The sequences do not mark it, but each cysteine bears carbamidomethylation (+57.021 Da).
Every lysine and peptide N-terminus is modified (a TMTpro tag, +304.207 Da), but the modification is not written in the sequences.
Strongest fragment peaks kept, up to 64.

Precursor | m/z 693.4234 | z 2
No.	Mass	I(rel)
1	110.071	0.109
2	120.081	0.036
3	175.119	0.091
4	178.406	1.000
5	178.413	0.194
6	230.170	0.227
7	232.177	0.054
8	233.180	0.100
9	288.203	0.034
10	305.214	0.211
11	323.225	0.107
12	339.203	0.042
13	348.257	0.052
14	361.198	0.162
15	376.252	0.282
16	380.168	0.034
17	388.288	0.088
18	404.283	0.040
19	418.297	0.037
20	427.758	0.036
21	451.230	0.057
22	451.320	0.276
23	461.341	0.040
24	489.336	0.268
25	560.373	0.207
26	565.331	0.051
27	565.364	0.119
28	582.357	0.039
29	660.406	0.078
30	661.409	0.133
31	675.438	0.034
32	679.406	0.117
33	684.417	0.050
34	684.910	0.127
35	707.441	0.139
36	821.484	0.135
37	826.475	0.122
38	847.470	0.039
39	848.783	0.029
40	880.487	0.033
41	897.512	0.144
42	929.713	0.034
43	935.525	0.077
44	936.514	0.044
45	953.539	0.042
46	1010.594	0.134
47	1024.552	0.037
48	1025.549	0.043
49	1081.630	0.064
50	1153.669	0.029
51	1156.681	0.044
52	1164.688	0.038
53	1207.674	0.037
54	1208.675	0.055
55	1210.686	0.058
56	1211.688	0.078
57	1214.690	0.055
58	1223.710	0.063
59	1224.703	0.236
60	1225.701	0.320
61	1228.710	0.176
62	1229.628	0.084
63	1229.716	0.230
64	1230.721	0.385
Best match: ALAFNNK
Posterior probability: 0.99
Elemental formula: C51[13C]14H106N12[15N]4O16; Calculated mass: 1384.8324 Da; Precursor error: -0.1 ppm; Intensity explained: 34%; Organism: Homo sapiens; Neutral mass: 1384.832 Da; Order not fixed by the main ion series: none
Assignments:
ion	m/z
b1	376.252
y1	451.320
b2	489.336
intact tag	305.214
b3	560.373
y5	897.512
b4	707.441
b5	821.484
y6	1010.594
precursor-NH3²⁺	684.910
y4	826.475
y2	565.364
y3	679.406
b6	935.525
a1	348.257
precursor-H2O²⁺	684.417
a2	461.341
imm(F)	120.081
y5-NH3	880.487

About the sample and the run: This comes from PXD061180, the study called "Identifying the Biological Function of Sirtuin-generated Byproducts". Biological source: Homo sapiens. Recorded for this sample: strain: HCT116; material: cell lysate; extract: soluble fraction after 48-58 °C heat gradient; multiplexed treatments: water control, O-acetyl-ADP-ribose, ADP-ribose, nicotinamide, NAD, AMP (1 mM each). Proteolysis was carried out with trypsin. Run on Orbitrap Fusion Lumos, fragmented with HCD.